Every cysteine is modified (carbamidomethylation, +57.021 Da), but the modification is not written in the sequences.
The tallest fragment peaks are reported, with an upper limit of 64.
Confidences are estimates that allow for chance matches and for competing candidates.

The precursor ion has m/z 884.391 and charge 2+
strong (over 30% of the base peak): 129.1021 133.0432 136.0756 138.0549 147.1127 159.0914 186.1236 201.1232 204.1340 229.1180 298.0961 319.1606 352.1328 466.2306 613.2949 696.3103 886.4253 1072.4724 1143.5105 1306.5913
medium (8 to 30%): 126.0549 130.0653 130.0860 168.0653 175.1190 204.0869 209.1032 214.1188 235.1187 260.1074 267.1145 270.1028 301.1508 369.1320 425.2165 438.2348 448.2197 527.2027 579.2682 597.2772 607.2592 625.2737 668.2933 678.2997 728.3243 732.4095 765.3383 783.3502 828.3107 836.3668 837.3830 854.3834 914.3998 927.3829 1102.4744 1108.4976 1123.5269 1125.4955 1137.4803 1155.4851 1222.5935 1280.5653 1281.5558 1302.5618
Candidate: EVVCHASAWDFFN[Deamidated]GK
P(correct): 99%
Theoretical neutral mass: 1766.7723 Da
Matched intensity: 66%
Cleavages seen: 12 of 14
Precursor neutral mass: 1766.767 Da
Residues whose order the peaks leave open: E1-V2, V3-C4
Explained peaks: 147.1127 y1 | 204.1340 y2 | 319.1606 y3 | 466.2306 y4 | 613.2949 y5 | 728.3243 y6 | 914.3998 y7 | 1072.4724 y9 | 1143.5105 y10 | 1280.5653 y11 | 229.1180 b2 | 625.2737 b5 | 696.3103 b6 | 783.3502 b7 | 854.3834 b8 | 1155.4851 b10 | 1302.5618 b11 | 129.1021 y1-H2O | 130.0860 y1-NH3 | 186.1236 y2-H2O | 301.1508 y3-H2O | 448.2197 y4-H2O | 1125.4955 y10-H2O | 607.2592 b5-H2O | 678.2997 b6-H2O | 765.3383 b7-H2O | 836.3668 b8-H2O | 1137.4803 b10-H2O | 201.1232 a2 | 597.2772 a5 | 209.1032 int HA | 260.1074 int VC | 270.1028 int CH-CO | 298.0961 int CH | 369.1320 int CHA | 133.0432 Imm-C(cam) | 159.0914 Imm-W

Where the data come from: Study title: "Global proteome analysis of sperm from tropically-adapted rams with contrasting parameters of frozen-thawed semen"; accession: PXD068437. The biological source of the sample is Ovis aries. Protease for the digest: trypsin. Spectra from Q Exactive Plus.